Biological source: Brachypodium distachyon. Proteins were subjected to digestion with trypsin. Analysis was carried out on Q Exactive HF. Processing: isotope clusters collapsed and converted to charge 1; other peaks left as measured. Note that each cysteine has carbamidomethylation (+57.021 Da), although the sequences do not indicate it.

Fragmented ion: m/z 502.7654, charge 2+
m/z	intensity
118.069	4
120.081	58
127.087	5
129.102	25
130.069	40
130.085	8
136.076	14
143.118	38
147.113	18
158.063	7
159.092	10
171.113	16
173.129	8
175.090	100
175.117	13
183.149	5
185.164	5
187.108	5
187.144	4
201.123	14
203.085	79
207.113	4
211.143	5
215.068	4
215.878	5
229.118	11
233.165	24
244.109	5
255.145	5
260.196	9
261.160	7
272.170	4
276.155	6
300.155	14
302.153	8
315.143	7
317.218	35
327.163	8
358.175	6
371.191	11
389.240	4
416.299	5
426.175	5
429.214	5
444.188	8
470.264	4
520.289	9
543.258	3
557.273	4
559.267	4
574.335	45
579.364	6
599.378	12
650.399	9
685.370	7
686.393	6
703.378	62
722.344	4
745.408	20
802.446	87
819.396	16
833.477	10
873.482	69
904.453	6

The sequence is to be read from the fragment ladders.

The 2+ precursor ion, m/z 502.7654, has neutral mass 1003.516 Da.

y ions: C-terminus first, starting mass water plus a proton (19.018):
y1 147.113: +128.095 = K
y2 260.196: +113.083 = L/I
y3 317.218: +57.022 = G
y5 574.335: +257.117 = a gap, perhaps A + W, or E + Q
y6 703.378: +129.043 = E
y7 802.446: +99.068 = V
y8 873.482: +71.036 = A
Step from the last y ion to MH+: 131.04 = M

Here is the b series, read from the N-terminus and starting from a proton (1.007):
b2 203.085: +202.078 = a gap, perhaps A + M, or D + S, or T + T
b3 302.153: +99.068 = V

From these steps alone: MAVE<gap 257.117>GLK. L = Leu or Ile.

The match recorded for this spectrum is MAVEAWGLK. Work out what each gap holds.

- AW: calculated 257.116, observed 257.117
Whole peptide: calculated 1003.516 Da, measured 1003.516.

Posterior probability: 99%
Assignments:
129.10  y_1-18
130.09  y_1-17
143.12  internal AV-28
147.11  y_1
159.09  imm(W)
171.11  internal AV
175.09  a_2
201.12  internal VE-28
203.09  b_2
229.12  internal VE
244.11  internal WG
260.20  y_2
300.16  internal AVE
302.15  b_3
315.14  internal AWG
317.22  y_3
371.19  internal AVEA
444.19  internal EAWG
574.34  y_5
685.37  y_6-18
703.38  y_6
802.45  y_7
873.48  y_8